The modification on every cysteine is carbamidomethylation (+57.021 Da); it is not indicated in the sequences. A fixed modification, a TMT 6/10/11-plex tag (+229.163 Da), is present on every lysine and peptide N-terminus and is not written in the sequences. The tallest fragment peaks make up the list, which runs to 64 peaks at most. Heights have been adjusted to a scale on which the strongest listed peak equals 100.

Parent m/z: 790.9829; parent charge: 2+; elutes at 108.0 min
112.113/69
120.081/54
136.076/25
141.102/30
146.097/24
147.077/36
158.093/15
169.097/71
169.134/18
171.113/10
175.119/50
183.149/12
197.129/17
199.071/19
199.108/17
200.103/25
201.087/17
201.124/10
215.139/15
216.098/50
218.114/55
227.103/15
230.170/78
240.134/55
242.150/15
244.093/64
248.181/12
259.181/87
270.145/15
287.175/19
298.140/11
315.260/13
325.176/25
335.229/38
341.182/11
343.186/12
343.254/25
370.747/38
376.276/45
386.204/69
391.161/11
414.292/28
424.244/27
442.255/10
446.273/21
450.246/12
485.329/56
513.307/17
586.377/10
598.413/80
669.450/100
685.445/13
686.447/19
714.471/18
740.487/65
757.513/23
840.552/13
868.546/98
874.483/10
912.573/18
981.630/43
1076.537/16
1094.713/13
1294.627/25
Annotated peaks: y1 (147.077) | y2 (218.114) | y4 (386.204) | b1 (343.254) | b2 (414.292) | b3 (485.329) | b4 (598.413) | b5 (669.450) | b6 (740.487) | b7 (868.546) | b8 (981.630) | b9 (1094.713) | y2-18 (200.103) | y2-17 (201.087) | a1 (315.260) | a7 (840.552) | int PAA (240.134) | int TPA (270.145) | int TPAA (341.182) | cleaved tag (230.170)
Possible peptides:
#1 LAAIAAQLLTPAAQ (prob. 99%)
Modifications: only the fixed ones; Formula: C69[13C]4H126N17[15N]O20; Mass error: +0.8 ppm; Bonds covered: 12 of 13; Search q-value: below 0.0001; Protein match: Lipid-A-disaccharide synthase (Synpcc7942_1378, Q31NG1); Location: 400-413; Organism: Synechococcus elongatus

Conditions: organism=Synechococcus elongatus PCC 7942 = FACHB-805. Sample details: strain: PCC 7942. The protease used was trypsin. These spectra were measured on Q Exactive HF.